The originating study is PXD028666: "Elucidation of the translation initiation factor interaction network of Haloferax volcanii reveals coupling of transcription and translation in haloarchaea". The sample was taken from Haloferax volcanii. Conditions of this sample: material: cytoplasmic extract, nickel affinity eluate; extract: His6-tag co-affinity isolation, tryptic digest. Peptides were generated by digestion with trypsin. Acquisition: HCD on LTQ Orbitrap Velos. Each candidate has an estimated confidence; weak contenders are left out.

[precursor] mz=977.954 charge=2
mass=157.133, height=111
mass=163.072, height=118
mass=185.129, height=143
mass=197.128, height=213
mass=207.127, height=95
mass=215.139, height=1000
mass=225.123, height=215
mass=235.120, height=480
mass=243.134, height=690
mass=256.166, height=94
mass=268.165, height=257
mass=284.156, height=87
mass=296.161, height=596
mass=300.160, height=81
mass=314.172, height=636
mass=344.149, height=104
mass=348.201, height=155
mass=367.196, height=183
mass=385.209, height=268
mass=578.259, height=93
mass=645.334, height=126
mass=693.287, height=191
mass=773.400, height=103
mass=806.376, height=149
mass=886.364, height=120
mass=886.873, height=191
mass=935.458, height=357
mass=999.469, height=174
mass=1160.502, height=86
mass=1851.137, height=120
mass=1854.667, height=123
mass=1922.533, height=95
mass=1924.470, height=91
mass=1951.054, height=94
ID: ELAAIDDVEPHLM(ox)VDGASG
Estimated probability: 0.85
Modifications: oxidation on M13 | Calculated mass: 1953.8990 Da | Matched intensity: 66% | Bond coverage: 4 of 18 | Observed mass: 1953.893 Da | Order not fixed by the main ion series: E1-L2, I5-A17, S18-G19
Assigned peaks: 157.133 -> int(LA-CO); 163.072 -> y2; 185.129 -> int(LA); 215.139 -> a2; 225.123 -> b2-H2O; 235.120 -> int(PH); 243.134 -> b2; 256.166 -> int(LAA); 296.161 -> b3-H2O; 314.172 -> b3; 348.201 -> int(PHL); 367.196 -> b4-H2O; 385.209 -> b4; 935.458 -> y10-CH4SO